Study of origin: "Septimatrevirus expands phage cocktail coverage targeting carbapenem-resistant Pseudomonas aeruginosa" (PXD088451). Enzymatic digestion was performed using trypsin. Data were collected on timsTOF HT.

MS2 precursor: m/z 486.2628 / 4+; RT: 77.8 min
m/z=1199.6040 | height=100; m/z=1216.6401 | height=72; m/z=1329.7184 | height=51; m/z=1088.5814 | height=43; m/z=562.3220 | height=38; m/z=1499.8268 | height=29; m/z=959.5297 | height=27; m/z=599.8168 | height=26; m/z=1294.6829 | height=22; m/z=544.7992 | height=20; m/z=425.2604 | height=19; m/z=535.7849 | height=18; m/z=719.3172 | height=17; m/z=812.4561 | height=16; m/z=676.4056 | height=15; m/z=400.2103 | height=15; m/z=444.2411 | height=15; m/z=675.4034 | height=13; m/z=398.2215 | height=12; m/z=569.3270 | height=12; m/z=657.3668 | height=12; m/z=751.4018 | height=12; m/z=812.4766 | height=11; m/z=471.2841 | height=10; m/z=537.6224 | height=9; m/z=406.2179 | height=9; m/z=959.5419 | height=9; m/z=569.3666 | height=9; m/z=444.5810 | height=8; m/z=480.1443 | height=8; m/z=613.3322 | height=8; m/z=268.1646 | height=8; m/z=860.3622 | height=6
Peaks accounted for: y3 425.26 | y4 562.32 | y5 675.40 | y6 812.46 | y7 959.53 | y8 1088.58 | y8(2+) 544.80 | y9 1216.64 | y9(3+) 406.22 | y10 1329.72 | y12 1499.83 | y6-NH3(2+) 398.22 | y8-H2O(2+) 535.78 | y9-NH3 1199.60 | y9-H2O(2+) 599.82
First choice: EALEGLLQEFHIHHIR (0.99)
Mods: none
Theoretical neutral mass: 1941.0221 Da
Share of listed intensity explained: 71%
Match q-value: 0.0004
Measured neutral mass: 1941.022 Da
Order not shown by the fragments: E1-E4, G5-L6, H14-R16